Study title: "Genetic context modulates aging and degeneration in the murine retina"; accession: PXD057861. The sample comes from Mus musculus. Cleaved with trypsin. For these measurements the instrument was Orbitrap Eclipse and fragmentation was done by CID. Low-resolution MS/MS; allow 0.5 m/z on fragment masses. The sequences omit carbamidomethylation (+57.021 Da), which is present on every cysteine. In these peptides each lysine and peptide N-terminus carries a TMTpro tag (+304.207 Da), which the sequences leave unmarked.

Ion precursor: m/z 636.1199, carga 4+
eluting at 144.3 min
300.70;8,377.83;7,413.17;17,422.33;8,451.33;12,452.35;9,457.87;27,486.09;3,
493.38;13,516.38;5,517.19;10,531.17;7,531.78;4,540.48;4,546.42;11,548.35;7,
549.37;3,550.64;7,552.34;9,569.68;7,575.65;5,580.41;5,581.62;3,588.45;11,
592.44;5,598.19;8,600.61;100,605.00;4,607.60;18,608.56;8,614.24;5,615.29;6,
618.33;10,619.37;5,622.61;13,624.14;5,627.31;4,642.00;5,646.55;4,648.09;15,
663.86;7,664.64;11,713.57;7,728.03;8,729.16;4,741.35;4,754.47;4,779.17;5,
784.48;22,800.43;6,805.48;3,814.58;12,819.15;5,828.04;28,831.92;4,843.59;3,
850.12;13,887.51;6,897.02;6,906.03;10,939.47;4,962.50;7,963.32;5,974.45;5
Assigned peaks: 600.61 -> y(5) | 300.70 -> y(5)^2 | 713.57 -> y(6) +L | 800.43 -> y(7) +S | 887.51 -> y(8) +S | 974.45 -> y(9) +S | 779.17 -> y(14)^2 | 814.58 -> y(15)^2 +A | 850.12 -> y(16)^2 +A | 588.45 -> b(3) +LLG | 843.59 -> b(6) +PSA | 728.03 -> b(12)^2 | 784.48 -> b(13)^2 +L | 828.04 -> b(14)^2 +S | 754.47 -> b(5)-18 | 906.03 -> b(16)-18^2
Peptide call: LLGPSAAADILQLSSSLPLQSR [99%]
Chemical formula: C106[13C]7H194N28[15N]2O35; Bonds covered: 10 of 21; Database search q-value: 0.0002; Measured neutral mass: 2540.450 Da; Stretches of unproven order: L1-G3, P4-A6, D9-Q12, P18-R22